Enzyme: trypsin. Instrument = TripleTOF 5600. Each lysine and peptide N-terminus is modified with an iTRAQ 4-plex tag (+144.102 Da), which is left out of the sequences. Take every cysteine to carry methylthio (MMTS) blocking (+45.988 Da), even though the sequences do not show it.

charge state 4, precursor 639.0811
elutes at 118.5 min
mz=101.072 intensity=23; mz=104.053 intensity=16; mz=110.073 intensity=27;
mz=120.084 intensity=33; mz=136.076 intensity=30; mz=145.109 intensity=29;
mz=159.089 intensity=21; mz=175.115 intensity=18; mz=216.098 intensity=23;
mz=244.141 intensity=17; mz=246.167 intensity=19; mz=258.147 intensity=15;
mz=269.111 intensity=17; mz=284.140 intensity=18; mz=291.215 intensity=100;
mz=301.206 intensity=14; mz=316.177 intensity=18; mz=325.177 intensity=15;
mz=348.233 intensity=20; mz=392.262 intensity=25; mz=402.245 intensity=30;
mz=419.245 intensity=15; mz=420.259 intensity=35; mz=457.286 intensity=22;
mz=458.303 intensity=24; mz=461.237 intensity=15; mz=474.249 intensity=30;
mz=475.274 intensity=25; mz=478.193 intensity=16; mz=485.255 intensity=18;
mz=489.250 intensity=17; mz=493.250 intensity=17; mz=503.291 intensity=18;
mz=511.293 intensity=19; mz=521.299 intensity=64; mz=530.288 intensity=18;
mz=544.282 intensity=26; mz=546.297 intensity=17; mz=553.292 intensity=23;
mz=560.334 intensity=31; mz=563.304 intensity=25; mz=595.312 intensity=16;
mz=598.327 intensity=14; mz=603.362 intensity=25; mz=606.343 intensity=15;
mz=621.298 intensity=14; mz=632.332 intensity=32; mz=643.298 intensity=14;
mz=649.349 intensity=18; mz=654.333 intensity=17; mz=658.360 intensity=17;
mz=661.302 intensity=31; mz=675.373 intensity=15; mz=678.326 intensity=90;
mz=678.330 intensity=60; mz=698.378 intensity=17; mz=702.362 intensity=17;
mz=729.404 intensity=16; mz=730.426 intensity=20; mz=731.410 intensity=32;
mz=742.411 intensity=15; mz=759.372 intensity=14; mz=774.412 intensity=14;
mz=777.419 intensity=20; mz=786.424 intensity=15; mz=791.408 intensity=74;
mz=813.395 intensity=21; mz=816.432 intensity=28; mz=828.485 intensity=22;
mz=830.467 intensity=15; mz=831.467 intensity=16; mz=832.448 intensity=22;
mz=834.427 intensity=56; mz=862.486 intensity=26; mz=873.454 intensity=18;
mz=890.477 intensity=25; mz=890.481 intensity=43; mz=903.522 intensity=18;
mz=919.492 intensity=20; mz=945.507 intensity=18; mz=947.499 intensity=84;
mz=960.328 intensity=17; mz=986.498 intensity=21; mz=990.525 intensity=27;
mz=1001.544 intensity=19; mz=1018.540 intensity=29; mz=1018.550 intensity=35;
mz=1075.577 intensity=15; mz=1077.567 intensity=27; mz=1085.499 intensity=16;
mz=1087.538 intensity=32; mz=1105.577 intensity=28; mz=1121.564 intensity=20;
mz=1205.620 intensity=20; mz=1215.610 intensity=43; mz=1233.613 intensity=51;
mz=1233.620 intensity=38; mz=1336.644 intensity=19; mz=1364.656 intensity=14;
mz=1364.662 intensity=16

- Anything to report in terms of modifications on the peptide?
  No modification to report.

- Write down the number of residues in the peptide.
  21 amino acid residues.

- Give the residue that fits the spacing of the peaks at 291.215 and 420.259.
  Measured gap 129.044 versus residue mass 129.043: a match to glutamate (E).

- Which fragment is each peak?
  291.22: y1 +K; 420.26: y2 +E; 521.30: y3 +T; 777.42: y6 +GAQ; 301.21: b1 +R; 563.30: b3 +FD; 678.33: b4 +D; 791.41: b5 +L; 890.48: b6 +V; 947.50: b7 +G; 474.25: b7^2; 1018.54: b8 +A; 1105.58: b9 +S; 553.29: b9^2; 1233.62: b10 +Q; 1364.66: b11 +M; 402.25: y2-H2O; 503.29: y3-H2O; 632.33: y4-NH3; 316.18: y4-H2O^2; 816.43: y7-H2O; 661.30: b4-NH3; 873.45: b6-NH3; 544.28: b9-H2O^2; 1215.61: b10-H2O; 862.49: a6; 216.10: internal GAS; 104.05: imm. M; 145.11: intact tag

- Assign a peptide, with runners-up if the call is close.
  RFDDLVGASQMLEIGGAQTEK - 99%